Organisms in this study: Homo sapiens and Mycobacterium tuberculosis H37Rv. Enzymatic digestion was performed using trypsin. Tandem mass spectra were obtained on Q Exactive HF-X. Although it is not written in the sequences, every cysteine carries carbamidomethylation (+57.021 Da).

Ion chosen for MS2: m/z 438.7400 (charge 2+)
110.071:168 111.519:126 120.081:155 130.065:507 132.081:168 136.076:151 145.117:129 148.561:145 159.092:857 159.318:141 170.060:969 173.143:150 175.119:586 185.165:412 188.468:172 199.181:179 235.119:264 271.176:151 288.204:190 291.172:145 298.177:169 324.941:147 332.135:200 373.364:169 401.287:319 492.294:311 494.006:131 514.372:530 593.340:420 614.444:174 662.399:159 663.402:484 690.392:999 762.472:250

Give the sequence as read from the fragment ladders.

Converting the precursor at m/z 438.7400 (2+) to neutral mass gives 875.465 Da.

y ladder from the C-terminus, baseline water + proton = 19.018:
y1 175.119: +156.101 = R
y2 288.204: +113.085 = L/I
y4 492.294: +204.090 = a gap that fits F + G (order open)
y5 593.340: +101.046 = T
y6 690.392: +97.052 = P
Last y ion to MH+: 186.08 = W

Sequence with mass gaps: WPT[204.090 Da]LR. Each L may be isoleucine.

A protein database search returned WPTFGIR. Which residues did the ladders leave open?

Gap 204.090 -> FG (204.090)
Peptide mass: 875.465 Da (calculated).

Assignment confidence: 98%
Fragment ions: {"175.119": "y1", "288.204": "y2", "492.294": "y4", "593.340": "y5", "690.392": "y6", "271.176": "y2-NH3", "120.081": "imm. F", "159.092": "imm. W"}